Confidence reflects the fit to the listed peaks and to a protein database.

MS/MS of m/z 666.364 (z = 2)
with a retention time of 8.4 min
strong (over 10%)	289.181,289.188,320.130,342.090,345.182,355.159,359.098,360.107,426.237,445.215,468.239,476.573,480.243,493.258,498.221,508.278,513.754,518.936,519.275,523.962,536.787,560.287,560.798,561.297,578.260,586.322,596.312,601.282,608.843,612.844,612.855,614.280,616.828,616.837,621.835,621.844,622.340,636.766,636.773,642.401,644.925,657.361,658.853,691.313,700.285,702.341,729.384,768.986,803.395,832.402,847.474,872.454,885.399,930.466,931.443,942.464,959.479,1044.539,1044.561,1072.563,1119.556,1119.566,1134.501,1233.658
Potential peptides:
#1 VLSGEDKSNIKAA | almost certain, 99%
Mods: none
Chemical formula: C56H98N16O21
Theoretical neutral mass: 1330.7092 Da
Matched intensity: 30%
Bond coverage: 8 of 12
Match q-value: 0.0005
Order not fixed by the main ion series: S3-D6, S8-N9
What each peak is:
mz,ion
289.188,y3
468.239,b5-H2O
513.754,b10-NH3^2
560.287,y11^2
586.322,b11^2
601.282,b6
612.844,b12-H2O^2
616.828,y12^2
621.835,b12^2
657.361,precursor-H2O^2
729.384,b7
930.466,b9
1119.566,y11

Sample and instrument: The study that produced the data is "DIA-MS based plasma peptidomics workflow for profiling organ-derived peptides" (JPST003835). Sample source (organism): Mus musculus. Recorded for this sample: material: plasma; extract: endogenous peptide extract. Enzyme field: none; sample not digested. Data acquired on timsTOF HT.